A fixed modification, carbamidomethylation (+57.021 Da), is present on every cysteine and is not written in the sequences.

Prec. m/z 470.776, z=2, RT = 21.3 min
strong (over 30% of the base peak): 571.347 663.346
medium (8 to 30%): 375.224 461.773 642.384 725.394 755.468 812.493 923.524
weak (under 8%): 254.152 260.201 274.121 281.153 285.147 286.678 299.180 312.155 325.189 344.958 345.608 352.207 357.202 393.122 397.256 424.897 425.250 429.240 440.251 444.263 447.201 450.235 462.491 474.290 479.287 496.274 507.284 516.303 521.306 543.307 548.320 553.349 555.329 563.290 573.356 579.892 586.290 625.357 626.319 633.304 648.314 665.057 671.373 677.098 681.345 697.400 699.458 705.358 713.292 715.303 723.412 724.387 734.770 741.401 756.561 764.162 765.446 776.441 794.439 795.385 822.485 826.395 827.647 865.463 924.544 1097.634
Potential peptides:
  QGLAPVDLK 0.99
Chemical formula: C42H73N11O13 | Monoisotopic mass: 939.5389 Da | Intensity explained: 63% | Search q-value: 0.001 | Order not shown by the fragments: none
Marked peaks: 260.201 is y2, 312.155 is internal PVD, 375.224 is y3, 450.235 is b5-NH3, 461.773 is precursor-H2O++, 474.290 is y4, 548.320 is b6-H2O, 571.347 is y5, 625.357 is y6-NH3, 642.384 is y6, 663.346 is b7-H2O, 681.345 is b7, 755.468 is y7, 776.441 is b8-H2O, 794.439 is b8, 812.493 is y8

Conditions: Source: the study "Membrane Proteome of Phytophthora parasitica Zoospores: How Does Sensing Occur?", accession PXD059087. Origin (species): Phytophthora nicotianae. The sample: material: zoospore cell body membrane fraction; time: zoospore stage; medium: V8 liquid medium, then 2% water agar for 7 days, zoospores released in water; extract: membrane-enriched (Mem-PER), SDS-PAGE gel band in-gel tryptic digest. Protein cleavage by trypsin. MS/MS acquired on timsTOF Pro.